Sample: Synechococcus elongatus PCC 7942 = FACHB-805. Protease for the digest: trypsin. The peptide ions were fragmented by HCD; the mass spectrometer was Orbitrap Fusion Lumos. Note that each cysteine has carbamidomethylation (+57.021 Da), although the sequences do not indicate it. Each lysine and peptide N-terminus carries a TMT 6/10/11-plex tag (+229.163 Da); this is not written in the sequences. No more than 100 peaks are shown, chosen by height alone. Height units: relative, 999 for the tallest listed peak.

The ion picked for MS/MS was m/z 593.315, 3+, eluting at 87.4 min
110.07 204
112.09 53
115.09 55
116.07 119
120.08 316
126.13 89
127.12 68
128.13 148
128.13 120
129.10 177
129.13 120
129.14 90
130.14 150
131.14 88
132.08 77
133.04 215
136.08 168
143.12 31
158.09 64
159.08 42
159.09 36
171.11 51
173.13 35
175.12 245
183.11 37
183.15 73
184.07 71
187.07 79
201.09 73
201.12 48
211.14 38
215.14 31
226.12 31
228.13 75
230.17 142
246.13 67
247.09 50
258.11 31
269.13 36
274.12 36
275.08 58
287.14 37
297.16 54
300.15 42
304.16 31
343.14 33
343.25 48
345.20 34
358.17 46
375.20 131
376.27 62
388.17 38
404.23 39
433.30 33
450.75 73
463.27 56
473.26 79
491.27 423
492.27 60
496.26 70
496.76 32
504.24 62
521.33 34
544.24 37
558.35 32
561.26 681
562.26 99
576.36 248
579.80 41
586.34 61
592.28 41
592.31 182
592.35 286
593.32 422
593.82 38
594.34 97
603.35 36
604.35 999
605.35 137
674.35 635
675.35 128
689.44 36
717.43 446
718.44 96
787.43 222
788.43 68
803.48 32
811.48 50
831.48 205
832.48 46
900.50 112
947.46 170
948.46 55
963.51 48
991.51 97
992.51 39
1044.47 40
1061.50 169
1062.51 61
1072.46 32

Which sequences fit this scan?
SSSIINCLLGEAER
Probability: 0.99

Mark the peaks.
mz,ion
604.35,b4
561.26,y5
674.35,y6
717.43,b5
491.27,b3
593.32,precursor(3+)
576.36,a4
175.12,y1
787.43,y7
133.04,imm C(cam)
831.48,b6
947.46,y8
1061.50,y9
130.14,reporter ion
128.13,reporter ion
230.17,tag ion
605.35,b4 M+1
375.20,y3
675.35,y6 M+1
128.13,reporter ion
129.13,reporter ion
562.26,y5 M+1
991.51,b7
718.44,b5 M+1
129.14,reporter ion
126.13,reporter ion
131.14,reporter ion
187.07,internal-GE
473.26,b3-H2O
228.13,internal-IN
201.09,internal-EA
127.12,reporter ion
788.43,y7 M+1
246.13,internal-CL-CO
158.09,y1-NH3
504.24,y4
586.34,b4-H2O
1062.51,y9 M+1
492.27,b3 M+1
275.08,internal-NC
463.27,a3
948.46,y8 M+1
112.09,imm R-NH3
171.11,internal-LG
247.09,internal-NC-CO
963.51,a7
201.12,internal-SI
358.17,y3-NH3
832.48,b6 M+1
300.15,internal-LGE
159.08,internal-GE-CO
1044.47,y9-NH3
992.51,b7 M+1
404.23,b2
388.17,internal-INC
183.11,internal-SI-H2O
544.24,y5-NH3
287.14,y2-NH3
689.44,a5
274.12,internal-CL
173.13,internal-SI-CO
803.48,a6
258.11,internal-GEA
143.12,internal-LG-CO
304.16,y2

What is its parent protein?
HI0933-like protein (Synpcc7942_2067, Q31LH2), residues 114 to 127; the same sequence is also encoded elsewhere (other genes: 1).

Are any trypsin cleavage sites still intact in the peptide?
Count: 0.

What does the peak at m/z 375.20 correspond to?
It is y3 at m/z 375.20: the last 3 residues (AER), charge 1+.

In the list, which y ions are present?
y1, y2, y3, y4, y5, y6, y7, y8 and y9.